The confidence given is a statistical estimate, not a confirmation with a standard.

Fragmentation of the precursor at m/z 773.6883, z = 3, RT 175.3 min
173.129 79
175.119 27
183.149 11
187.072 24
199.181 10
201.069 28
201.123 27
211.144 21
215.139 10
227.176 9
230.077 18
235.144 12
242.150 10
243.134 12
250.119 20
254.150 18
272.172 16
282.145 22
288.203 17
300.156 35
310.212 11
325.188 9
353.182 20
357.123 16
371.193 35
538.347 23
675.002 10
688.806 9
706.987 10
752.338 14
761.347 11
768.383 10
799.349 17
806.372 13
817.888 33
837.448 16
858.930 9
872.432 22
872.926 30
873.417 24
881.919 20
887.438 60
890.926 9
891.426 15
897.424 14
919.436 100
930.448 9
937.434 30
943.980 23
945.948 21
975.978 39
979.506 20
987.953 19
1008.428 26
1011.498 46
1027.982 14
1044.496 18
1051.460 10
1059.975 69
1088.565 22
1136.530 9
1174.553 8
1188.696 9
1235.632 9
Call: SLC(+125.05)QQLQQEKSDMEEELR
Probability: 99%
Modified residues: N-ethylmaleimide on C3
Calculated mass: 2318.0519 Da
Bonds covered: 10 of 17
Protein: Protein lava lamp (lva, Q8MSS1)
Position in protein: 2372-2389
Organism: Drosophila melanogaster
Precursor neutral mass: 2318.043 Da
Assigned peaks:
a2: 173.129
y1: 175.119
b2: 201.123
y2: 288.203
y11-17^2: 688.806
y16^3: 706.987
y12-18^2: 752.338
y12^2: 761.347
y6: 806.372
y13^2: 817.888
y14^2: 881.919
y15-17^2: 937.434
y15^2: 945.948
y8: 1008.428
y16-17^2: 1051.460
y16^2: 1059.975
y9: 1136.530

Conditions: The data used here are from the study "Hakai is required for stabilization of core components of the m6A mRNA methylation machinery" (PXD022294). Derived from Drosophila melanogaster. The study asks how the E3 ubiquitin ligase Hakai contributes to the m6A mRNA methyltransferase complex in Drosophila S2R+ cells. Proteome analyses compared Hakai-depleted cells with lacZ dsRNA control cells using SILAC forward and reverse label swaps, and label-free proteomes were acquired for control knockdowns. Sample conditions: strain: S2R+; material: cells; genotype: control knockdown (lacZ dsRNA). For digestion, trypsin was used. How were the spectra acquired? On Q Exactive Plus, using HCD.